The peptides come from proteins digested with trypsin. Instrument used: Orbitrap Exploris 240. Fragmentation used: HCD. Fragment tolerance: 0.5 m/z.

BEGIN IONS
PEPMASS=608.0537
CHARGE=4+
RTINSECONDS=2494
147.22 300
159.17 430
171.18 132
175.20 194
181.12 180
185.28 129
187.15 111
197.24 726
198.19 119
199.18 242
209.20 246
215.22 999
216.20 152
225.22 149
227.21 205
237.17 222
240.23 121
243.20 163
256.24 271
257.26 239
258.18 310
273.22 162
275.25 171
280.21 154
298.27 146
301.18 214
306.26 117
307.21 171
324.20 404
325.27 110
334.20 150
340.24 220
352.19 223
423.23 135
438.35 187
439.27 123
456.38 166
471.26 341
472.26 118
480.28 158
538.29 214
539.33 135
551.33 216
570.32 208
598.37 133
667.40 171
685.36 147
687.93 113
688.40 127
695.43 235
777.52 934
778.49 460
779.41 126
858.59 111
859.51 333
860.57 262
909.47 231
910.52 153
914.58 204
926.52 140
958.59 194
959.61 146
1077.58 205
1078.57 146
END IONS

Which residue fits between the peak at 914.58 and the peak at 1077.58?
It works out to 163.00, which fits tyrosine (Y) (residue mass 163.06).

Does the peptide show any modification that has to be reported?
None.

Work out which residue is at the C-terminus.
K, lysine.

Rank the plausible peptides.
ELFWHVDQPTVYHPELYQK
Confidence: 99%
Next best: nothing close

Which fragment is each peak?
147.22 = y1, 159.17 = imm(W), 215.22 = a2, 225.22 = b2-H2O, 243.20 = b2, 258.18 = y2-NH3, 275.25 = y2, 438.35 = y3, 551.33 = y4, 687.93 = y11^2, 695.43 = b5-H2O, 777.52 = y6, 778.49 = y6 isotope, 909.47 = b7-H2O, 910.52 = b7-H2O isotope, 914.58 = y7, 1077.58 = y8, 1078.57 = y8 isotope

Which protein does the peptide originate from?
Hexamerin 70b (Hex70b, Q6J4Q1), residues 40 to 58.